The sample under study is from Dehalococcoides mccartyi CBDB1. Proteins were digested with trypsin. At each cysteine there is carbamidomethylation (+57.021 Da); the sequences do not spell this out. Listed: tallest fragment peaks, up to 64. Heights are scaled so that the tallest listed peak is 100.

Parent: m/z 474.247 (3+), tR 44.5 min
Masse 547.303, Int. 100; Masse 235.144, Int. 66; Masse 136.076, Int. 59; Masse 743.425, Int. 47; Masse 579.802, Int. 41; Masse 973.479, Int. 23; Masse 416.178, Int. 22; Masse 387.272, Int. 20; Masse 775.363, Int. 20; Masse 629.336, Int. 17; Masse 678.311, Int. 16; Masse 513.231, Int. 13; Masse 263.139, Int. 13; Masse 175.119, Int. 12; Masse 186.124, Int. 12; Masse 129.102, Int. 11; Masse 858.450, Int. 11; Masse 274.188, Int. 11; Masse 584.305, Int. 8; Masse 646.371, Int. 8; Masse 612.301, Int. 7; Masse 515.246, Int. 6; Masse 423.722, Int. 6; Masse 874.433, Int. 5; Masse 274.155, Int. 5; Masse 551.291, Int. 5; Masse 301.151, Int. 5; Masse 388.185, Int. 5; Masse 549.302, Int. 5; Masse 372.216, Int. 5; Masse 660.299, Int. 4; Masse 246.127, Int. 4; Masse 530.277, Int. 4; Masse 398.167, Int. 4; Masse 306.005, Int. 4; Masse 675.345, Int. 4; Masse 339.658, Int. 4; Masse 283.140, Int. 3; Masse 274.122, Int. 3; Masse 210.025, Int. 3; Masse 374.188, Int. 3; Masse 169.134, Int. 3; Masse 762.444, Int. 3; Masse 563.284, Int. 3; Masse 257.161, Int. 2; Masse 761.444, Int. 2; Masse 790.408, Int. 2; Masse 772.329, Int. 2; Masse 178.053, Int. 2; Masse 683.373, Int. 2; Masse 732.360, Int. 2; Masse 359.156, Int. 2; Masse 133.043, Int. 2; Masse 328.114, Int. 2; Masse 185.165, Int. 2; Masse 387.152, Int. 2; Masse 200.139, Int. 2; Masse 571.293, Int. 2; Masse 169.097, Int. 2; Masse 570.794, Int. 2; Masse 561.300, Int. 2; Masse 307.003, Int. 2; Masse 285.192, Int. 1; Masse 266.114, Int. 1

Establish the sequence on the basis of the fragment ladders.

Neutral mass 1419.719 Da (precursor m/z 474.247, 3+).

With water plus a proton (19.018) as the starting point, the y ladder from the C-terminus reads:
y1 175.119: +156.101 = R
y2 274.188: +99.069 = V
y3 387.272: +113.084 = L/I
y4 547.303: +160.031 = C(+57.02)
y5 646.371: +99.068 = V
y6 743.425: +97.054 = P
y7 858.450: +115.025 = D
y8 973.479: +115.029 = D
MH+ minus the last y ion: 447.25 = a gap that this step does not resolve

From a start of one proton (1.007), the b ions read from the N-terminal end:
b2 263.139: +262.132 = a gap that fits V + Y (order open)
b 563.284: +300.145 = a gap that this step does not resolve
b 678.311: +115.027 = D
b 775.363: +97.052 = P
b 874.433: +99.070 = V

Across the two ladders, b 263.139 to the complement of y 973.479: 185.12 = a gap that fits G + K (order open)

Partial sequence: [262.132 Da][185.12 Da]DDPVCLVR. Each L may be isoleucine.

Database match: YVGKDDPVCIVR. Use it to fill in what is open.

Gap 262.132 -> YV (262.132)
Gap 185.12 -> GK (185.116)
Calculated mass 1419.718 Da; observed 1419.719 Da.

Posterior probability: 99%
Peak assignments: 547.303: y4, 235.144: a2, 136.076: Y immonium, 743.425: y6, 579.802: y10++, 973.479: y8, 416.178: internal GKDD, 387.272: y3, 775.363: b7, 629.336: y11++, 678.311: b6, 263.139: b2, 175.119: y1, 186.124: internal GK, 858.450: y7, 274.188: y2, 646.371: y5, 874.433: b8, 274.155: y4++, 551.291: y9++, 301.151: internal GKD, 388.185: b7++, 372.216: y6++, 660.299: b6-H2O, 246.127: internal CI-CO, 530.277: y4-NH3, 339.658: b6++, 274.122: internal CI, 563.284: b5, 257.161: y2-NH3, 359.156: internal KDD, 133.043: C(cam) immonium, 328.114: internal DDP, 571.293: y10-NH3++, 570.794: y10-H2O++, 285.192: internal VGK